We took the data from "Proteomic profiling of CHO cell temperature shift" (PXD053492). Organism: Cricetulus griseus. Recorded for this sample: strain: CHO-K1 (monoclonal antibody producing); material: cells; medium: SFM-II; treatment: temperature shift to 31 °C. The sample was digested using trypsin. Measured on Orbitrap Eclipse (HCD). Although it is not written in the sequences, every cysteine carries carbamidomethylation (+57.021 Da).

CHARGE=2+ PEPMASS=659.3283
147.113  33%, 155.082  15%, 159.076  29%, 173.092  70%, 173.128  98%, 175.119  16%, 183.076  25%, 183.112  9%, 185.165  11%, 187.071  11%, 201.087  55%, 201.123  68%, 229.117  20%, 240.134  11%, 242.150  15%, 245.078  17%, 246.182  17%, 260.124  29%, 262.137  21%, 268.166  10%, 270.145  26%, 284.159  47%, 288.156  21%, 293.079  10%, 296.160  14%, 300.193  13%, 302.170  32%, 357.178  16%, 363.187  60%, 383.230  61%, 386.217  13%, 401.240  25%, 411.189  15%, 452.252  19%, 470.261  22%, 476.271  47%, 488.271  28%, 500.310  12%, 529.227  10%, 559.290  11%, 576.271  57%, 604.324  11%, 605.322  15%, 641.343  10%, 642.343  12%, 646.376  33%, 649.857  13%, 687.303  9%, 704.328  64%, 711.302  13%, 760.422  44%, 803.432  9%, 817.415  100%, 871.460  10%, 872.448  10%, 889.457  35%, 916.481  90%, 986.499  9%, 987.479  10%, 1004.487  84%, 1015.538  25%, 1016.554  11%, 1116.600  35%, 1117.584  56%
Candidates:
- EALDENGIITDK - 0.99
PTMs: none
Molecular formula: C55H92N14O23
Error: -3.0 ppm
Cleavages seen: 9 of 11
From protein: Lymphokine-activated killer T-cell-originated protein kinase (Pbk, G3HNI7)
Stretches of unproven order: E1-A2, G7-I8
Ion assignments: y9 = 1004.487 | a2 = 173.092 | y3 = 363.187 | b2 = 201.087 | y4 = 476.271 | y7 = 760.422 | y8 = 889.457 | y1 = 147.113 | y6 = 646.376 | b2-H2O = 183.076 | y2 = 262.137 | b4-H2O = 411.189 | b3-H2O = 296.160 | y10++ = 559.290
Likely interfering peptide: SITVVLQGENTR, charge 2, m/z 658.86; its peaks: y1 = 175.119 | b2 = 201.123 | b3 = 302.170 | b4 = 401.240 | b5 = 500.310 | y5 = 576.271 | y6 = 704.328 | y7 = 817.415 | y8 = 916.481 | y10 = 1116.600